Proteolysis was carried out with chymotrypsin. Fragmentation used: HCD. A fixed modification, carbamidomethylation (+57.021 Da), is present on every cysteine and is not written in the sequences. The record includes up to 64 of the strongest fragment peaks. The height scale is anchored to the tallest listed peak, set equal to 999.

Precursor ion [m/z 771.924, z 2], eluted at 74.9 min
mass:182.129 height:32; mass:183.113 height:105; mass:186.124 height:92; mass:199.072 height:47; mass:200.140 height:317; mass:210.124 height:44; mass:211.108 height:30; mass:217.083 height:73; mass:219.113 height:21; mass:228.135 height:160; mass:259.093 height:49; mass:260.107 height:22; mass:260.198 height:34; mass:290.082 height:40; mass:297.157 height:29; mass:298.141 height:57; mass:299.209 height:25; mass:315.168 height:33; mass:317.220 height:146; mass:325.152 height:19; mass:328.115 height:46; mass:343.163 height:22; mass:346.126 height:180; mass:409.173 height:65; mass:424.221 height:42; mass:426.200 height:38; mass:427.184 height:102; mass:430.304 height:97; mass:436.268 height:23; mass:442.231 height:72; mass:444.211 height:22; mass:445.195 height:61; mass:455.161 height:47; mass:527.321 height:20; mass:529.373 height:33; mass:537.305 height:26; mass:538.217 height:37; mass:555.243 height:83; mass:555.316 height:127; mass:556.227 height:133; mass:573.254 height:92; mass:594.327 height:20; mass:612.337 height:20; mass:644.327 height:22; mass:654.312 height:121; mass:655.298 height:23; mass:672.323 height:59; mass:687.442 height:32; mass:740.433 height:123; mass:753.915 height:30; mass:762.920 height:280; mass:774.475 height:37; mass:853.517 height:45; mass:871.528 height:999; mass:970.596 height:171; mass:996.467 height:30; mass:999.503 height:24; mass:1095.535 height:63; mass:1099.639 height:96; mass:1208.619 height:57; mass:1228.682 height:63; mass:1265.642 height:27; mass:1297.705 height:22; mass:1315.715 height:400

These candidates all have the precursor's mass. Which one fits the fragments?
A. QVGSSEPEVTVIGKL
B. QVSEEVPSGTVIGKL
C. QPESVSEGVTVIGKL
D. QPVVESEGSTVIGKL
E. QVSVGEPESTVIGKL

B fits best. Number of matched b and y ions: 6 for A, 17 for B, 4 for C, 5 for D and 8 for E.

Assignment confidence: 99%
Interpreted peaks: {"y9": 871.528, "y13": 1315.715, "a2": 200.140, "precursor-H2O 2+": 762.920, "int SEE": 346.126, "y10": 970.596, "b2": 228.135, "y3": 317.220, "b5-NH3": 556.227, "int PSGTVI": 555.316, "b6-H2O": 654.312, "b4-NH3": 427.184, "y4": 430.304, "y11": 1099.639, "int GK": 186.124, "b5": 573.254, "b5-H2O": 555.243, "int SE": 217.083, "int PSGTV": 442.231, "b11-H2O": 1095.535, "y12": 1228.682, "int VSEE": 445.195, "b6": 672.323, "b3-NH3": 298.141, "b12-H2O": 1208.619, "int EE": 259.093, "int SE-H2O": 199.072, "int SEE-H2O": 328.115, "y9-H2O": 853.517, "b2-H2O": 210.124, "b4-H2O": 426.200, "y8": 774.475, "y2": 260.198, "b3": 315.168, "y5": 529.373, "y7": 687.442, "b2-NH3": 211.108, "b10-H2O": 996.467, "b3-H2O": 297.157, "b13-H2O": 1265.642, "y3-H2O": 299.209, "y9 2+": 436.268, "b6-NH3": 655.298, "y13-H2O": 1297.705, "int PSGT": 343.163, "a6": 644.327, "b4": 444.211}